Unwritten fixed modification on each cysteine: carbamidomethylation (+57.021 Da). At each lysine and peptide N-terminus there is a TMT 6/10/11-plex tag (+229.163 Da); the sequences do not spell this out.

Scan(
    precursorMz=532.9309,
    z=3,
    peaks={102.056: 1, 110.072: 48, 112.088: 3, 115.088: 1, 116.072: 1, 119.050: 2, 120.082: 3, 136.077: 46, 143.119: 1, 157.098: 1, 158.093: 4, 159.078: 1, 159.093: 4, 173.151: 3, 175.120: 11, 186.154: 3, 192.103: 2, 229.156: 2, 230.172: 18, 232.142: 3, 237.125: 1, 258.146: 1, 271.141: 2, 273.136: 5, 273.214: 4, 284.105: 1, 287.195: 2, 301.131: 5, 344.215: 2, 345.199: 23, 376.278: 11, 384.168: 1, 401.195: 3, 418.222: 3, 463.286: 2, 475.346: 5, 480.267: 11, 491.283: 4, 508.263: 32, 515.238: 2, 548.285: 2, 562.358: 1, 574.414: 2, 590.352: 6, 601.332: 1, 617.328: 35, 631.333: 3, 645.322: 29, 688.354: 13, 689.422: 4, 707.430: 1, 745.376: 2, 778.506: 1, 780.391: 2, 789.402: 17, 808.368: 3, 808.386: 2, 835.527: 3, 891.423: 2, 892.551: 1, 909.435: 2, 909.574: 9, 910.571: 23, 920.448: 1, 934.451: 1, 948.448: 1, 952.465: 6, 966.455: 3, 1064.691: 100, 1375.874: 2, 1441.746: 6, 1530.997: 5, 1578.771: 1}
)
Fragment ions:
ion	m/z
y1 +R	175.120
y2 +G	232.142
y3 +W	418.222
y5 +VN	631.333
y6 +G	688.354
y7 +T	789.402
y8 +Y	952.465
b1 +D	345.199
b2 +Y	508.263
b3 +H	645.322
b4 +Y	808.386
b5 +T	909.435
b6 +G	966.455
y1-NH3	158.093
y3-NH3	401.195
y4-NH3	515.238
y8-H2O	934.451
b5-H2O	891.423
b6-H2O	948.448
a2	480.267
a3	617.328
a4	780.391
internal GV	157.098
internal TG	159.078
internal TGV	258.146
internal GVN	271.141
internal YH-CO	273.136
internal YH	301.131
imm. H	110.072
imm. R-NH3	112.088
imm. Y	136.077
imm. W	159.093
intact tag	230.172
Best hit: DYHYTGVNWGR (0.99)
Modifications: only the fixed ones
Precursor error: +1.6 ppm
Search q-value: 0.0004
Source protein: Proline--tRNA ligase (proS, Q0K6Q0)
Residues whose order the peaks leave open: V7-N8

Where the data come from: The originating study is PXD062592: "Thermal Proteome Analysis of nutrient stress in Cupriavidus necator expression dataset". The sample under study is from Cupriavidus necator H16. Sample details: strain: H16; material: cells. Protease for the digest: trypsin. Instrument for these spectra: Q Exactive. Where isotope peaks gave a fragment's charge, it was converted to its singly charged m/z.